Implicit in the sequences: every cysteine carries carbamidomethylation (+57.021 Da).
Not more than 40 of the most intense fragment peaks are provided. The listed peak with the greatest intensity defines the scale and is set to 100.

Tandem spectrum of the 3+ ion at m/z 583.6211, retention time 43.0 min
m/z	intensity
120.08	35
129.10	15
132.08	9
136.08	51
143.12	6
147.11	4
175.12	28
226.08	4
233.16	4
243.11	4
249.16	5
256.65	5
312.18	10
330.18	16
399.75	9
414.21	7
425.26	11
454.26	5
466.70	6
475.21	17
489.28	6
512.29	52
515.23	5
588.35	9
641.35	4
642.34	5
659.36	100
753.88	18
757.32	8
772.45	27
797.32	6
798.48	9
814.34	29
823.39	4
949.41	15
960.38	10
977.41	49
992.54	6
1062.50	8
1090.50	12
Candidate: NQDRQDGYIFSLHR - confident, 99%
PTMs: none
Theoretical neutral mass: 1747.8390 Da
Precursor error: +1.4 ppm
Share of listed intensity explained: 81%
Bond coverage: 9 of 13
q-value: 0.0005
Protein: Cystatin fetuin-B-type domain-containing protein (A0A8P4G3X5)
Position in protein: 50-63
Organism: Dicentrarchus labrax
Measured neutral mass: 1747.841 Da
Annotated peaks:
mz,ion
120.08,imm. F
136.08,imm. Y
175.12,y1
226.08,b2-NH3
243.11,b2
256.65,y4 2+
312.18,y2
330.18,y5 2+
425.26,y3
512.29,y4
641.35,y5-H2O
642.34,y5-NH3
659.36,y5
753.88,y12 2+
757.32,b6
772.45,y6
797.32,b7-NH3
814.34,b7
949.41,a8
960.38,b8-NH3
977.41,b8
992.54,y8
1062.50,a9
1090.50,b9

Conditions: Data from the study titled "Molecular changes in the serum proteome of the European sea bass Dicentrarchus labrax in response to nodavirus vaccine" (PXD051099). Source organism: Dicentrarchus labrax. Protease: trypsin. Acquired on Orbitrap Exploris 480.